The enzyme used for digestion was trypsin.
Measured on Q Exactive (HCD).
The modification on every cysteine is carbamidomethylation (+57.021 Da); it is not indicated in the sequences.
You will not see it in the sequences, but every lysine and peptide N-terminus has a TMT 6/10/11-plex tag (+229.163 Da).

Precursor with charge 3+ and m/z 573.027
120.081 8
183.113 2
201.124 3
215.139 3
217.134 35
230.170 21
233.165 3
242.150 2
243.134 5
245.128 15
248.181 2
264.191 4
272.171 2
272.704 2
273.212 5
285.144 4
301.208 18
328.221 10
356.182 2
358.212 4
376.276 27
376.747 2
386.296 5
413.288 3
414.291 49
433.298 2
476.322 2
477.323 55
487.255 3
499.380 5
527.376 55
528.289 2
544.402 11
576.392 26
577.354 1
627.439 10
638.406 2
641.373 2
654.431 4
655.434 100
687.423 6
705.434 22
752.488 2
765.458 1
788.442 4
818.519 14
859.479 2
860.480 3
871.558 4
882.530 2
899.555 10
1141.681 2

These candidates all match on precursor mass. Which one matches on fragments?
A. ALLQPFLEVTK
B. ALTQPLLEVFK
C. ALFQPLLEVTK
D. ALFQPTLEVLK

It is A, ALLQPFLEVTK.

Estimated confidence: 99%
Assignments: b4 (655.434) | b3 (527.376) | y2 (477.323) | b2 (414.291) | int PF-CO (217.134) | y1 (376.276) | y3 (576.392) | y4 (705.434) | intact tag (230.170) | b1 (301.208) | int PF (245.128) | y5 (818.519) | a4 (627.439) | b6 (899.555) | immonium F (120.081) | y4-H2O (687.423) | a2 (386.296) | a3 (499.380) | int LE (243.134) | a1 (273.212) | int PFL (358.212) | a6 (871.558) | int LE-CO (215.139) | int VT (201.124) | int PFLE (487.255) | int VT-H2O (183.113) | b6-NH3 (882.530) | int LQ (242.150) | b5 (752.488) | b4-NH3 (638.406) | b8 (1141.681)